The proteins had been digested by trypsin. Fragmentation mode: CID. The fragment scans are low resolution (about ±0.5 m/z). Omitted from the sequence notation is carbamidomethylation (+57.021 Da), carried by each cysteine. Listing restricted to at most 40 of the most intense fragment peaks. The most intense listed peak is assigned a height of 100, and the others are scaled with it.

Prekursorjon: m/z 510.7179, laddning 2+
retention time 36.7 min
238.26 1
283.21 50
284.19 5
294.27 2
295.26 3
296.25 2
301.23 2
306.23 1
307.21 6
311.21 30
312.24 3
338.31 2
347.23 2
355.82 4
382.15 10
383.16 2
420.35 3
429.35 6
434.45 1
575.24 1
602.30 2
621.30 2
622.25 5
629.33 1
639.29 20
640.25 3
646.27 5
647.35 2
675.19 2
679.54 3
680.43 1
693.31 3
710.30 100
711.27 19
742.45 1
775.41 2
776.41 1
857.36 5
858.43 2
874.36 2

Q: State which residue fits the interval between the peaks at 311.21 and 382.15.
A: The difference is 70.94, which corresponds to alanine (A), residue mass 71.04.

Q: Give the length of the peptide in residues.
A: It has 8 residues.

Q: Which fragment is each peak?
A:
  307.21 y2
  639.29 y5
  710.30 y6
  355.82 y6(2+)
  429.35 y7(2+)
  311.21 b2
  382.15 b3
  874.36 b7
  622.25 y5-17
  693.31 y6-17
  283.21 a2
  383.16 b3 M+1
  640.25 y5 M+1
  711.27 y6 M+1

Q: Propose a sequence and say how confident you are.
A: YFAQGM[+15.9949]CK (99%)

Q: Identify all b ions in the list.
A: b2, b3 and b7.